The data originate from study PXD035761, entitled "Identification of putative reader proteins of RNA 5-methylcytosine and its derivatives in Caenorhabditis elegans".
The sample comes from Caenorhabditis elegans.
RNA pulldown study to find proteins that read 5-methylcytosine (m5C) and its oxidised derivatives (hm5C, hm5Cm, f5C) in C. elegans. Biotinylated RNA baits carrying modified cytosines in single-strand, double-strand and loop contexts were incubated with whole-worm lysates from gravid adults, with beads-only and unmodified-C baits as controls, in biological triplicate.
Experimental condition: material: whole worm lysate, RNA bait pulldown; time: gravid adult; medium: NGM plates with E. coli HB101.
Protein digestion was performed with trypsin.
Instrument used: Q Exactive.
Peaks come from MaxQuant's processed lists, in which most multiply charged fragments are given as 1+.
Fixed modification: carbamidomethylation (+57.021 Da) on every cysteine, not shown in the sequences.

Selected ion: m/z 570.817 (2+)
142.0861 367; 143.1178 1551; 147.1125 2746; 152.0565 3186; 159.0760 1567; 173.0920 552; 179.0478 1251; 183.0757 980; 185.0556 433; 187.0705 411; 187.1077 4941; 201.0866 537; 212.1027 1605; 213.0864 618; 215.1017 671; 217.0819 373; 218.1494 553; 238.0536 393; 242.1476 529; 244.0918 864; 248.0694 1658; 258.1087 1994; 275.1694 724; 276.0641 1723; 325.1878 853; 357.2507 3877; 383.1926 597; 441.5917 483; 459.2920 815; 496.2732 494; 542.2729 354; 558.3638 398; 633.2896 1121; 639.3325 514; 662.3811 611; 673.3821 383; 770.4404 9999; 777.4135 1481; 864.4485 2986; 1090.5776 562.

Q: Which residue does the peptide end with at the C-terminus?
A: Lysine [K].

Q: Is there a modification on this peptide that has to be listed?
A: The answer is no.

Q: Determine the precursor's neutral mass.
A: It comes to 1139.619 Da, via (m/z − 1.00728) × 2.

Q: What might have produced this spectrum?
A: EAGLPDVALQK
Certainty: 0.99

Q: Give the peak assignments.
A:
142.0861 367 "unknown"; 143.1178 1551 "unknown"; 147.1125 2746 "y1"; 152.0565 3186 "unknown"; 159.0760 1567 "unknown"; 173.0920 552 "a2"; 179.0478 1251 "unknown"; 183.0757 980 "b2-H2O"; 185.0556 433 "unknown"; 187.0705 411 "unknown"; 187.1077 4941 "unknown"; 201.0866 537 "b2"; 212.1027 1605 "unknown"; 213.0864 618 "unknown"; 215.1017 671 "unknown"; 217.0819 373 "unknown"; 218.1494 553 "unknown"; 238.0536 393 "unknown"; 242.1476 529 "AGL internal"; 244.0918 864 "unknown"; 248.0694 1658 "unknown"; 258.1087 1994 "b3"; 275.1694 724 "y2"; 276.0641 1723 "unknown"; 325.1878 853 "unknown"; 357.2507 3877 "unknown"; 383.1926 597 "GLPD internal"; 441.5917 483 "unknown"; 459.2920 815 "y4"; 496.2732 494 "PDVAL internal"; 542.2729 354 "unknown"; 558.3638 398 "y5"; 633.2896 1121 "unknown"; 639.3325 514 "unknown"; 662.3811 611 "unknown"; 673.3821 383 "y6"; 770.4404 9999 "y7"; 777.4135 1481 "unknown"; 864.4485 2986 "unknown"; 1090.5776 562 "unknown".

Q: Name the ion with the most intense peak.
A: At m/z 770.4404: y7, corresponding to the last 7 residues (PDVALQK), charge 1+.

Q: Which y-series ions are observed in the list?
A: y1, y2, y4, y5, y6 and y7.

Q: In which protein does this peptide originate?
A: N-alpha-acetyltransferase 16, NatA auxiliary subunit (hpo-29, Q8WTL6), residues 207 to 217.

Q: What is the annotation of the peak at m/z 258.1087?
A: mz=258.1087; ion=b3; description=the first 3 residues (EAG), charge 1+